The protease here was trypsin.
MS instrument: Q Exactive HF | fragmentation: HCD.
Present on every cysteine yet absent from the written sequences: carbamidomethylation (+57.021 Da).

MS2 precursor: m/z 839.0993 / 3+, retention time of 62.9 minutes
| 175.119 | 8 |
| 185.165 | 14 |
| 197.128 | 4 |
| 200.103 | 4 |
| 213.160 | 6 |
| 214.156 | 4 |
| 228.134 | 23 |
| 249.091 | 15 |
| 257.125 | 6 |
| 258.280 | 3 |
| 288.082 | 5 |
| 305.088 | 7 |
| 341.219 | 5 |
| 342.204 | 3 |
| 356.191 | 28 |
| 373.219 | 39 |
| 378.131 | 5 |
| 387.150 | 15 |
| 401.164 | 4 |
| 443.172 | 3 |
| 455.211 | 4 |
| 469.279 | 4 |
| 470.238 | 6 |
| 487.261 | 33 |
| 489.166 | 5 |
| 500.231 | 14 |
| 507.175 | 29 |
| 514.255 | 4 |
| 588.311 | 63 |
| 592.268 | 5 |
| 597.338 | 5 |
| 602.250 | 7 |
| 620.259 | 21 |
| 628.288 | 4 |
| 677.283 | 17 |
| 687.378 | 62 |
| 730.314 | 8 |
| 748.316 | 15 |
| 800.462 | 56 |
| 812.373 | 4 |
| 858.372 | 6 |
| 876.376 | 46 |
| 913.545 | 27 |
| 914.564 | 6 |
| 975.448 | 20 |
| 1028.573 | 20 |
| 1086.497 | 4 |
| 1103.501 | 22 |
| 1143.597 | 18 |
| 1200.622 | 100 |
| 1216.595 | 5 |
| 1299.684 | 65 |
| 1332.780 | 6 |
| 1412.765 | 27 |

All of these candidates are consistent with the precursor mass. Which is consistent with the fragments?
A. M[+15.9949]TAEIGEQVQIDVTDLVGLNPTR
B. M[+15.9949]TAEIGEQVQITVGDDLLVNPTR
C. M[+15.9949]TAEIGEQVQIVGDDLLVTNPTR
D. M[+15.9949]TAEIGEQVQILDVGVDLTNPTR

Select C (M[+15.9949]TAEIGEQVQIVGDDLLVTNPTR).

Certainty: 99%
Fragment ions: 175.119 is y1 | 185.165 is int. IV-CO | 213.160 is int. IV | 228.134 is int. QV | 249.091 is b2 | 288.082 is int. GDD | 341.219 is int. VQI | 342.204 is int. DLL | 356.191 is y3-NH3 | 373.219 is y3 | 387.150 is int. VGDD | 401.164 is int. GDDL | 469.279 is int. QVQI | 470.238 is y4-NH3 | 487.261 is y4 | 588.311 is y5 | 687.378 is y6 | 730.314 is b7-H2O | 748.316 is b7 | 800.462 is y7 | 812.373 is b8-CH4SO | 858.372 is b8-H2O | 876.376 is b8 | 913.545 is y8 | 975.448 is b9 | 1028.573 is y9 | 1103.501 is b10 | 1143.597 is y10 | 1200.622 is y11 | 1216.595 is b11 | 1299.684 is y12 | 1412.765 is y13